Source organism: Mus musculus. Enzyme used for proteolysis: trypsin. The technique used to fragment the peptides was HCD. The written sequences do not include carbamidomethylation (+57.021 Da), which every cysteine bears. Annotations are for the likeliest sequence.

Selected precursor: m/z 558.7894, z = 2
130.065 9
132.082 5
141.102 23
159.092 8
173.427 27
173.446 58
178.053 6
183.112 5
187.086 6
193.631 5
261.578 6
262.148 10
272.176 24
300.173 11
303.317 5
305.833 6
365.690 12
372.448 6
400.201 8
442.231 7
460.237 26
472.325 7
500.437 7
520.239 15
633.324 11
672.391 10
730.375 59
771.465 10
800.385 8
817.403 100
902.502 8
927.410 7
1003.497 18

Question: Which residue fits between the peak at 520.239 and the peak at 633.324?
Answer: The residue matching the gap of 113.085 is leucine or isoleucine (L/I), residue mass 113.084.

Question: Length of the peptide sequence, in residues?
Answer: It has 9 residues.

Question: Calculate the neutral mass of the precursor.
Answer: Neutral mass: 1115.564 Da; formula: (m/z − 1.00728) × 2.

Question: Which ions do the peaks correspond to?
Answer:
y2 +SR	262.148
y4 +EE	520.239
y5 +L	633.324
y6 +P	730.375
y6(2+)	365.690
y7 +S	817.403
y8 +W	1003.497
b2 +IW	300.173
y7-NH3	800.385
y7-H2O(2+)	400.201
a2	272.176
Imm-W	159.092

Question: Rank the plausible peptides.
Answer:
1. IWSPLEESR (confidence 0.99)